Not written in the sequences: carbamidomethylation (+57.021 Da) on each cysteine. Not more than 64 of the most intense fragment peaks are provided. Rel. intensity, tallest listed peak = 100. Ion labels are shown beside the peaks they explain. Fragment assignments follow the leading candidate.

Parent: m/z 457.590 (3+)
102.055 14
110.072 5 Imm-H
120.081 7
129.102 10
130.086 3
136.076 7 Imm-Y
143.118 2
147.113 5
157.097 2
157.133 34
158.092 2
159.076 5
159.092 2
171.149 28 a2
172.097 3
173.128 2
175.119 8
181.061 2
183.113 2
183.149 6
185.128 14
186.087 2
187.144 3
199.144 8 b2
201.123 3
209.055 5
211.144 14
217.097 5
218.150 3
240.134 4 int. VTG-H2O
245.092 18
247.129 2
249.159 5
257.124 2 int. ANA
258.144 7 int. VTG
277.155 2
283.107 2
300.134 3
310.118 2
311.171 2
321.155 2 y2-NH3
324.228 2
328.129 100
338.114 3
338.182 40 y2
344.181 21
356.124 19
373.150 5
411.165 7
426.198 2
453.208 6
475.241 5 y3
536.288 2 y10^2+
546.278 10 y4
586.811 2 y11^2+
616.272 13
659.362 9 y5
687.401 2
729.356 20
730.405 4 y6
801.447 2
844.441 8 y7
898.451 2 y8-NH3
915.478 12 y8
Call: VVTGVANALAHRY (confidence 0.99)
Formula: C61H99N19O17 | Cleavages seen: 9 of 12 | Neutral mass: 1369.748 Da

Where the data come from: The study's record names Homo sapiens and Mycobacterium tuberculosis H37Rv. Conditions of this sample: material: exhaled breath condensate; extract: total protein, trypsin digest. Digestion protease: trypsin. MS instrument: Q Exactive HF-X.